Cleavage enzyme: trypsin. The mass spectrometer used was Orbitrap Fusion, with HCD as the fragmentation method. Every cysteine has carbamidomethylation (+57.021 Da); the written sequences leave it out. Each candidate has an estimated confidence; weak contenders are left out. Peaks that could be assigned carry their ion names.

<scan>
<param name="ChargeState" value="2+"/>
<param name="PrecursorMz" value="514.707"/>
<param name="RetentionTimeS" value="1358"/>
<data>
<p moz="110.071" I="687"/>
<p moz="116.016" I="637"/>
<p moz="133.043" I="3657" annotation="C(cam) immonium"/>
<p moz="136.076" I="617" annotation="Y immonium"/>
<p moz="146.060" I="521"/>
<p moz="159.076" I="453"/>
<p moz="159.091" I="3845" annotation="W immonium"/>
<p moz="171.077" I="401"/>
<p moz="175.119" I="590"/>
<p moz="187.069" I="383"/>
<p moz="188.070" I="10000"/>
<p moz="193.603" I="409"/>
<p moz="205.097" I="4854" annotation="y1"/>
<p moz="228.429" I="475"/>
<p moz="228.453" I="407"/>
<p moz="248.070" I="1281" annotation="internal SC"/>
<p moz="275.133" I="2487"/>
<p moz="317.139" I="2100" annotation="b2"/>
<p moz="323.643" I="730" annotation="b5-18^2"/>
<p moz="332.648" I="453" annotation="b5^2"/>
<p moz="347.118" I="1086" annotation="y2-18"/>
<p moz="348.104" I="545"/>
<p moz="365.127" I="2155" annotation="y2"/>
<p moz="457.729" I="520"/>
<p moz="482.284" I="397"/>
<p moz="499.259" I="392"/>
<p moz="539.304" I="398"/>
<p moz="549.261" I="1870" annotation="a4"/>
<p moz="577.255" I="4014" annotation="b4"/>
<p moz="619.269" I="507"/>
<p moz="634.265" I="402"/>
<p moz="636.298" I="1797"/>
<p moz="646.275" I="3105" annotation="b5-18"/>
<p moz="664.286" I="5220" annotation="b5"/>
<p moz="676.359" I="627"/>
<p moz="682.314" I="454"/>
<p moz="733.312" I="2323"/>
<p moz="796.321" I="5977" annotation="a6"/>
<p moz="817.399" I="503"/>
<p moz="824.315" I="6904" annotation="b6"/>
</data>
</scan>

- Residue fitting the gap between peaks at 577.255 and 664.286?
  The gap equals 87.031 and corresponds to serine (S), which has a residue mass of 87.032.

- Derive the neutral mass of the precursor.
  A neutral mass of 1027.399 Da follows from (m/z − 1.00728) × 2.

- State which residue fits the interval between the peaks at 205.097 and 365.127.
  The gap equals 160.030 and corresponds to cysteine (C) with carbamidomethylation, which has a residue mass of 160.031.

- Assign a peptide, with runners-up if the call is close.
  RCPYSCW (confidence 95%)

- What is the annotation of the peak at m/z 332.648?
  What appears at m/z 332.648 is b5^2, namely the first 5 residues (RCPYS), charge 2+.

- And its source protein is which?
  Dermatopontin (Predicted), isoform CRA_a (Dpt, A0A096MJF1), residues 139 to 145.

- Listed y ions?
  y1 and y2.

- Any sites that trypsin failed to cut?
  Missed cleavages: 1; C-terminal to R1.